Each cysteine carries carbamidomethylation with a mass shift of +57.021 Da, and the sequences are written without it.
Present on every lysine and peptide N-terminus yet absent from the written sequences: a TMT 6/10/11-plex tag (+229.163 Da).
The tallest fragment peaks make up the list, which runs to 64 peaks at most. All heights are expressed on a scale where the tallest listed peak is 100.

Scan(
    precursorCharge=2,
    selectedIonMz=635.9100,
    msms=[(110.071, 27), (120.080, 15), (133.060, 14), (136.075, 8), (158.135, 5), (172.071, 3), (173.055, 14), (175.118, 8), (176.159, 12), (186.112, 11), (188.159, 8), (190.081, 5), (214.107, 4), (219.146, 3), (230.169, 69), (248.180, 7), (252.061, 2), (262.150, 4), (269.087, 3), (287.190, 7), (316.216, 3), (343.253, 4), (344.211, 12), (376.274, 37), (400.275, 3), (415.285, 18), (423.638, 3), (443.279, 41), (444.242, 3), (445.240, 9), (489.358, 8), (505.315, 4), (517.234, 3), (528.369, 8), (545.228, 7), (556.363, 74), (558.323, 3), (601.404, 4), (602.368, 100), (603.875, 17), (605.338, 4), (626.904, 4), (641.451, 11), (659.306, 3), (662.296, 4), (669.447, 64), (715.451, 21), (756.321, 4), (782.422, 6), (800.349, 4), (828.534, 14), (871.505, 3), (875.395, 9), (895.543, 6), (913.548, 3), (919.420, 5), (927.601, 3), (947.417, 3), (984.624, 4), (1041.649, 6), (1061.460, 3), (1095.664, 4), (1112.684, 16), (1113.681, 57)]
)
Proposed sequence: GGVLLPEK
Probability: 99%
Not ruled out: -
PTMs: only the fixed ones; Chemical formula: C53[13C]8H105N11[15N]2O15; Monoisotopic mass: 1269.8062 Da; Mass error: -0.6 ppm; Matched intensity: 59%; Source protein: 10 kDa heat shock protein, mitochondrial (NEMVEDRAFT_v1g178050, A7RHS8); Location: 28-35; Organism: Nematostella vectensis; Observed mass: 1269.805 Da
Explained peaks:
mz,ion
602.368,y3
556.363,b4
230.169,whole tag
669.447,b5
443.279,b3
376.274,y1
715.451,y4
415.285,a3
828.534,y5
344.211,b2
641.451,a5
528.369,a4
287.190,b1
895.543,b7
626.904,precursor-18^2
984.624,y7
505.315,y2
927.601,y6
316.216,a2

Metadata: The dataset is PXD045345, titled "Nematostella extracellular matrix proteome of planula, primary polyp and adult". Sample source (organism): Nematostella vectensis. Experimental condition: material: decellularized mesoglea (extracellular matrix). Digestion: trypsin. The peptides were measured on Q Exactive.